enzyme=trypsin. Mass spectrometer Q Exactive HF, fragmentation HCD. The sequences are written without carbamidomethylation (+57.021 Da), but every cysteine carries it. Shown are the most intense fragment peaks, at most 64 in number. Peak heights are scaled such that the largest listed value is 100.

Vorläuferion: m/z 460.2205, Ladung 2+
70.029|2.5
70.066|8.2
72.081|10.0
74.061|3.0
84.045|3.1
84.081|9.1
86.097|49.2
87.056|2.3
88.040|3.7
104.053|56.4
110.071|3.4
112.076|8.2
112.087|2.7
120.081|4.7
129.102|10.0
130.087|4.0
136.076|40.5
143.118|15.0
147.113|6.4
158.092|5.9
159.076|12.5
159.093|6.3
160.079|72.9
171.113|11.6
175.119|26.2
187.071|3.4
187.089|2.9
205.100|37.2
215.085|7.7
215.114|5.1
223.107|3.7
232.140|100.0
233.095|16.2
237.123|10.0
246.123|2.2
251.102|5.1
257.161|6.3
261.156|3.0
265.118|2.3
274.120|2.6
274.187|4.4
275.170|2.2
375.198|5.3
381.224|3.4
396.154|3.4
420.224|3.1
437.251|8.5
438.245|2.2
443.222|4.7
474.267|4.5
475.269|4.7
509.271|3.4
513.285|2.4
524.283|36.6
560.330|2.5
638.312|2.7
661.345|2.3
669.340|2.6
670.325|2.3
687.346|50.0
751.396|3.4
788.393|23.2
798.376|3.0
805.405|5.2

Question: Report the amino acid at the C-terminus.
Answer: Arginine [R].

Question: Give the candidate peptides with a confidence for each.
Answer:
  MTYSYVR: high

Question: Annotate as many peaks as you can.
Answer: imm(V) = 72.081, imm(T) = 74.061, imm(M) = 104.053, imm(R-NH3) = 112.087, imm(Y) = 136.076, y1-NH3 = 158.092, y1 = 175.119, a2 = 205.100, b2-H2O = 215.085, internal YS-CO = 223.107, b2 = 233.095, internal TY-CO = 237.123, internal YS = 251.102, y2-NH3 = 257.161, internal TY = 265.118, y2 = 274.187, b3 = 396.154, y3-NH3 = 420.224, y3 = 437.251, y4 = 524.283, y5-H2O = 669.340, y5-NH3 = 670.325, y5 = 687.346, y6 = 788.393

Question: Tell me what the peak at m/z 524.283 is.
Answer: m/z 524.283 is assigned as y4, that is, the last 4 residues (SYVR), charge 1+.